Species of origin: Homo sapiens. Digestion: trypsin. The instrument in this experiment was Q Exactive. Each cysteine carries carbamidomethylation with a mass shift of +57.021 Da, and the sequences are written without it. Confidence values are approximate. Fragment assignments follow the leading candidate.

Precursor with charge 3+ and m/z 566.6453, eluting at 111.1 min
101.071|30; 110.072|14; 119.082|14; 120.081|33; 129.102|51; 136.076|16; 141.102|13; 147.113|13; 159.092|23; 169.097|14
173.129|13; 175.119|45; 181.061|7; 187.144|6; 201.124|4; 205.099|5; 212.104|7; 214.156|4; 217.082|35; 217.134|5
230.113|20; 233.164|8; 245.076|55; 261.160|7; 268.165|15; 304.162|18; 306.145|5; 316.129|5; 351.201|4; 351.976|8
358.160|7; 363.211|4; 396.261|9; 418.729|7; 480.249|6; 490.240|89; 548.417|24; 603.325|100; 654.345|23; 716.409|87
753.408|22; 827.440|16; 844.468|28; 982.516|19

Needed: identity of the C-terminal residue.
Arginine (R).

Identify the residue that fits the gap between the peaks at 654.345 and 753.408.
The spacing of 99.063 matches valine (V), whose residue mass is 99.068.

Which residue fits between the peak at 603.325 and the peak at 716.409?
The match is leucine or isoleucine (L/I): gap 113.084, residue mass 113.084.

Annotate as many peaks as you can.
175.119 [y1]; 304.162 [y2]; 490.240 [y3]; 603.325 [y4]; 716.409 [y5]; 844.468 [y6]; 245.076 [b2]; 358.160 [b3]; 654.345 [b6]; 753.408 [b7]; 982.516 [b9]; 827.440 [y6-17]; 418.729 [b8-18^2]; 217.082 [a2]; 141.102 [int. PA-28]; 169.097 [int. PA]; 173.129 [int. VT-28]; 201.124 [int. VT]; 212.104 [int. TQ-18]; 230.113 [int. TQ]; 268.165 [int. PAV]; 316.129 [int. WE]; 396.261 [int. KPAV]; 101.071 [imm(Q)]; 159.092 [imm(W)]

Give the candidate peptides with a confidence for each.
DELKPAVTQLLWER
Confidence in the match: high
Other candidates: none